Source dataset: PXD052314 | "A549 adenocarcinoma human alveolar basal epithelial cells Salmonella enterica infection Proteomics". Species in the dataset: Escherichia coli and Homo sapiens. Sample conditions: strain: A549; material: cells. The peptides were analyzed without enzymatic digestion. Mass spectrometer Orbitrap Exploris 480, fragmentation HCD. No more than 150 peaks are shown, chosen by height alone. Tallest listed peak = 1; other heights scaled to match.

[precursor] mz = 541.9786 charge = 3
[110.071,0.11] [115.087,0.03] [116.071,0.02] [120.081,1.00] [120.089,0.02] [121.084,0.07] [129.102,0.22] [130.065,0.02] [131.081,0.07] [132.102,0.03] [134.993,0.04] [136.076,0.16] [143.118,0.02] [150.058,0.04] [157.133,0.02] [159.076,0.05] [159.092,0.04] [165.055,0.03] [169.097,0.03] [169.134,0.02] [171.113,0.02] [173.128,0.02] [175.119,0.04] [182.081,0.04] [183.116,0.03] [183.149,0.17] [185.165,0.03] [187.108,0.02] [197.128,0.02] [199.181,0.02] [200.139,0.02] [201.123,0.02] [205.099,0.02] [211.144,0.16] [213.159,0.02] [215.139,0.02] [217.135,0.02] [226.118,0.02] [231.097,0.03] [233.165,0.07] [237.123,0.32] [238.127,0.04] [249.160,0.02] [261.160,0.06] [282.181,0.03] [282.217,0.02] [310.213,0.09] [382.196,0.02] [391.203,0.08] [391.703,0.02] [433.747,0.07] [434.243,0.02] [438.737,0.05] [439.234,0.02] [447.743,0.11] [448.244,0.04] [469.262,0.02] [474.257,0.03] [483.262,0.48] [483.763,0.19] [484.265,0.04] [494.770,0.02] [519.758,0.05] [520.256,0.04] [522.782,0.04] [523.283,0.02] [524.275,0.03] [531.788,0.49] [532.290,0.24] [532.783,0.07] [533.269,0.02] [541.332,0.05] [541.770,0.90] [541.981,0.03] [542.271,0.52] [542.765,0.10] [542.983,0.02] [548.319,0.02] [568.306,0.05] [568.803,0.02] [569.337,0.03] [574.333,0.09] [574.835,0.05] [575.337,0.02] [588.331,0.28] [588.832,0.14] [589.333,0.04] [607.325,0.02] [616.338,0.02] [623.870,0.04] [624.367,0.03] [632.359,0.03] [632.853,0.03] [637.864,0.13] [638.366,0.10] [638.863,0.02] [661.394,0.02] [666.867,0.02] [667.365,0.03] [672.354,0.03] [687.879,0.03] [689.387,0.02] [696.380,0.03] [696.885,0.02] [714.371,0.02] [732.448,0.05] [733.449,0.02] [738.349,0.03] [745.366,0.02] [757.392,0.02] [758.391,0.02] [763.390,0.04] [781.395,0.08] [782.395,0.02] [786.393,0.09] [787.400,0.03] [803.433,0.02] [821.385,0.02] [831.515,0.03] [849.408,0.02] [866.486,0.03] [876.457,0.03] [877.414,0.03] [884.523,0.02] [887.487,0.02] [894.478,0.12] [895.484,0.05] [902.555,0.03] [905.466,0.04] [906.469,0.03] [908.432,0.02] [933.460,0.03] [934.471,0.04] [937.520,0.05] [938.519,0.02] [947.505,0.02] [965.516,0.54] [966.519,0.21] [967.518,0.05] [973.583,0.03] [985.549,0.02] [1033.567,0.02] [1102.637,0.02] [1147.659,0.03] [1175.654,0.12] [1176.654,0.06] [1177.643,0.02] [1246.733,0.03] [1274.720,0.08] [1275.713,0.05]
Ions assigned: 120.081 immonium F | 965.516 b9 | 531.788 b10(2+) | 483.262 b9(2+) | 237.123 y2 | 588.331 b11(2+) | 532.290 b10(2+) iso1 | 966.519 b9 iso1 | 483.763 b9(2+) iso1 | 183.149 PI-CO internal | 211.144 PI internal | 588.832 b11(2+) iso1 | 637.864 b12(2+) | 1175.654 b11 | 894.478 b8 | 447.743 b8(2+) | 110.071 immonium H | 638.366 b12(2+) iso1 | 310.213 PIV internal | 781.395 b7 | 391.203 b7(2+) | 1274.720 b12 | 233.165 IF-CO internal | 121.084 immonium F iso1 | 1176.654 b11 iso1 | 261.160 IF internal | 967.518 b9 iso2 | 937.520 a9 | 895.484 b8 iso1 | 1275.713 b12 iso1 | 438.737 b8-H2O(2+) | 484.265 b9(2+) iso2 | 589.333 b11(2+) iso2 | 238.127 y2 iso1 | 448.244 b8(2+) iso1 | 763.390 b7-H2O | 522.782 b10-H2O(2+) | 185.165 IV-CO internal | 866.486 a8 | 541.981 parent(3+) | 474.257 b9-H2O(2+) | 282.181 IAP internal | 169.097 AP internal | 1246.733 a12 | 1147.659 a11 | 391.703 b7(2+) iso1 | 947.505 b9-H2O | 201.123 SI internal | 607.325 b5 | 439.234 b8-H2O(2+) iso1 | 938.519 a9 iso1 | 782.395 b7 iso1 | 382.196 b7-H2O(2+) | 638.863 b12(2+) iso2 | 173.128 SI-CO internal | 213.159 IV internal | 523.283 b10-H2O(2+) iso1
Peptide candidates: {"HRALESSIAPIVIFA": "confident"}
PTMs: none
Elemental formula: C75H122N20O20
Theoretical neutral mass: 1622.9144 Da
Precursor error: -0.3 ppm
Intensity explained: 59%
Taxon: Homo sapiens
Measured neutral mass: 1622.914 Da
Order not fixed by the main ion series: H1-E5, F14-A15
Probably co-isolated: DARLLCNFM (2+, m/z 541.76): 150.058 y1 | 569.337 b5 | 672.354 b6 | 786.393 b7 | 933.460 b8